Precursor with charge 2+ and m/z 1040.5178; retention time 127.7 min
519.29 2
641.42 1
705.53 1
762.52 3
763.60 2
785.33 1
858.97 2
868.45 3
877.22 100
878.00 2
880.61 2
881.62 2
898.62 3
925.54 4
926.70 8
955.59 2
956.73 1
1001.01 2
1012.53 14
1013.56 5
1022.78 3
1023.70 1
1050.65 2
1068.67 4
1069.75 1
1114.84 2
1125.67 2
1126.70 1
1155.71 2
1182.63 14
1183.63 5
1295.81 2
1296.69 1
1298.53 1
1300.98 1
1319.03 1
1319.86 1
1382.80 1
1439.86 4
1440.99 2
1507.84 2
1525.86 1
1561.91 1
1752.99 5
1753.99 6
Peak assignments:
519.29 → y5+
762.52 → y7+ +GW
925.54 → y8+ +Y
1012.53 → y9+ +S
1125.67 → y10+ +I
1182.63 → y11+ +G
1295.81 → y12+ +I
1439.86 → y14+ +GS
1752.99 → y17+ +PSE
877.22 → y17++
926.70 → y18++ +V
641.42 → b6+
898.62 → b9+ +GSI
955.59 → b10+ +G
1068.67 → b11+ +I
1155.71 → b12+ +S
1050.65 → b11-H2O+
763.60 → y7+ isotope
956.73 → b10+ isotope
1013.56 → y9+ isotope
1069.75 → b11+ isotope
1126.70 → y10+ isotope
1183.63 → y11+ isotope
1296.69 → y12+ isotope
1440.99 → y14+ isotope
1753.99 → y17+ isotope
Top candidate: DLVPSEGSIGISYGWTGDVK
Confidence in the match: near certain, 99%
Not ruled out: none
Mods: none | Formula: C93H142N22O32 | Theoretical neutral mass: 2079.0161 Da | Precursor error: +2.4 ppm | Matched intensity: 86% | Backbone bonds with an ion: 10 of 19 | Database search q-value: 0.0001 | Taxon: Bacillus subtilis | Residues the ladder does not order: D1-L2, P4-E6, G7-S8, G14-W15, T16-K20

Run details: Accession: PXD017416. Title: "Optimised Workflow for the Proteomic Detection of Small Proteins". Species: Bacillus subtilis subsp. subtilis str. 168. The sample: strain: 168 trp+; material: cells; extract: trypsin digest; method: LTQ Orbitrap Elite, CID. Proteins were digested with trypsin. Tandem mass spectra were obtained by CID. Expect fragment mass errors of up to 0.5 m/z.